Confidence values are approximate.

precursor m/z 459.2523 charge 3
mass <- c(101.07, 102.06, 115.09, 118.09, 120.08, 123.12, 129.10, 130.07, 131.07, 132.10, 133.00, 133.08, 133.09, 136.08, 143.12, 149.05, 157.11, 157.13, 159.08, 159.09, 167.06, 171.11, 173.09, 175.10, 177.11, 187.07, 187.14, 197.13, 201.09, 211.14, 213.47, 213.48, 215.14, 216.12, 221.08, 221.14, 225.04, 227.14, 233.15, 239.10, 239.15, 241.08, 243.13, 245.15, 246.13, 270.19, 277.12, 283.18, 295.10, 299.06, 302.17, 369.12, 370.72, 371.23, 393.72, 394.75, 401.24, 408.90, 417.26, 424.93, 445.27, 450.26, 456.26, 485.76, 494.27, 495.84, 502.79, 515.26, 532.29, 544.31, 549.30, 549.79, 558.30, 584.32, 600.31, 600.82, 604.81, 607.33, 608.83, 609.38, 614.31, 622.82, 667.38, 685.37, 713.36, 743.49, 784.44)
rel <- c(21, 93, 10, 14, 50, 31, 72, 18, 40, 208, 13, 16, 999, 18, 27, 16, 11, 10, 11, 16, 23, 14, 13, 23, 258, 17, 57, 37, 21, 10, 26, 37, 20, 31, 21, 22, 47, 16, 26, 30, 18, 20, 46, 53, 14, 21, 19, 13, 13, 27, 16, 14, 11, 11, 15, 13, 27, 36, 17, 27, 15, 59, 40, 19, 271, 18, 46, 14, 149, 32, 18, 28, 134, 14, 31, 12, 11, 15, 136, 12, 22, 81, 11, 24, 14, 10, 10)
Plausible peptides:
1) RLFDLRADQEL 99%
Explained intensity: 31%
Backbone bonds with an ion: 7 of 10
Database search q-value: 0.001
Residues the ladder does not order: R1-L2, L5-R6, A7-D8
Labelled peaks: 132.10 is y1; 270.19 is b2; 417.26 is b3; 532.29 is b4; 401.24 is b6 2+; 494.27 is b8 2+; 558.30 is b9 2+; 622.82 is b10 2+; 243.13 is y2-H2O; 713.36 is y6-H2O; 515.26 is b4-NH3; 784.44 is b6-NH3; 485.76 is b8-NH3 2+; 549.30 is b9-H2O 2+; 549.79 is b9-NH3 2+; 614.31 is b10-NH3 2+; 456.26 is int. DLRA; 101.07 is immonium Q; 102.06 is immonium E; 120.08 is immonium F

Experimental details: Biological source: Homo sapiens. The spectra come from peptides that were not subjected to protease digestion. Instrument: Q Exactive HF, HCD.